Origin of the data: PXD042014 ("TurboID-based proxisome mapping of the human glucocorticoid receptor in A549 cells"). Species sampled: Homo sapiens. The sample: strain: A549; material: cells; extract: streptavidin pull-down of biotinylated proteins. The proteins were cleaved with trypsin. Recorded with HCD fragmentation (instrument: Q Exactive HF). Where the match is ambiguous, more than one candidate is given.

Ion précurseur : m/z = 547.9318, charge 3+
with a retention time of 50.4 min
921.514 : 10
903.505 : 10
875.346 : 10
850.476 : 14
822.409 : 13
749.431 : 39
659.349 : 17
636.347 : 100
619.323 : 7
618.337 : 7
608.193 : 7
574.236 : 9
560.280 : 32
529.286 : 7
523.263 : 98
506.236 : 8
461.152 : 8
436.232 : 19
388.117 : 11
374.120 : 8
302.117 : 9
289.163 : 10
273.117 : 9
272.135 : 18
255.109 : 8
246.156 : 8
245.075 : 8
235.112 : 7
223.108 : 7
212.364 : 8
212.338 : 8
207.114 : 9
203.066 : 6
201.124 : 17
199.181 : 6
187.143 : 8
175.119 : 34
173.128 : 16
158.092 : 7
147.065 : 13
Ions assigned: y1 (175.119), y2 (289.163), y3 (436.232), y4 (523.263), y5 (636.347), y6 (749.431), y7 (850.476), y8 (921.514), b2 (201.124), b5 (574.236), y1-NH3 (158.092), y2-NH3 (272.135), y4-NH3 (506.236), y5-H2O (618.337), y5-NH3 (619.323), y8-H2O (903.505), b8-H2O (875.346), a2 (173.128), internal SD (203.066), internal DE (245.075), internal DEE (374.120), internal SDEE (461.152)
Interpretation: LSDEEM(ox)ATILSFNR, 99%
Modified residues: oxidation on M6 | Calculated mass: 1640.7716 Da | Matched intensity: 71% | Backbone bonds with an ion: 10 of 13 | Neutral mass: 1640.774 Da | Residues the ladder does not order: L1-S2, D3-E5